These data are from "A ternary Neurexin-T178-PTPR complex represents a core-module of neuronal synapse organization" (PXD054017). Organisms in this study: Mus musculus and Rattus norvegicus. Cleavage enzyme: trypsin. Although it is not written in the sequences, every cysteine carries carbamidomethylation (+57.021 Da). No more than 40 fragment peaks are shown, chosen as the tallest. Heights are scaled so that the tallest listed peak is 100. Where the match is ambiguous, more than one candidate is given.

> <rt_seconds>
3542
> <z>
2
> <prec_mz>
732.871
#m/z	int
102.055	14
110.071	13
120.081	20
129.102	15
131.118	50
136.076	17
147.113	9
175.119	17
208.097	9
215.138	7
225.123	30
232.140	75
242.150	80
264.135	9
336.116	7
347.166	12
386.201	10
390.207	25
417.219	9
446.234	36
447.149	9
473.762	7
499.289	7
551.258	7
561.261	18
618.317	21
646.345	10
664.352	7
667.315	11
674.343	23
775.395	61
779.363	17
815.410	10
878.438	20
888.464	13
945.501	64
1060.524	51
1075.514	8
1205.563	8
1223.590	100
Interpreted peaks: 175.12 y1, 232.14 y2, 347.17 y3, 446.23 y4, 561.26 y5, 674.34 y6, 775.40 y7, 945.50 y9, 1060.52 y10, 1223.59 y11, 242.15 b2, 1205.56 y11-H2O, 667.32 y12-H2O++, 225.12 b2-NH3, 215.14 internal LT, 336.12 internal YN(+0.98)G, 136.08 Imm-Y
Likeliest peptide: IQYN(+0.98)GLTLDVDGR (high, 99%)
Mods: deamidation on N4; Formula: C63H101N17O23; Bonds covered: 10 of 12; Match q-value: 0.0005; Neutral mass: 1463.727 Da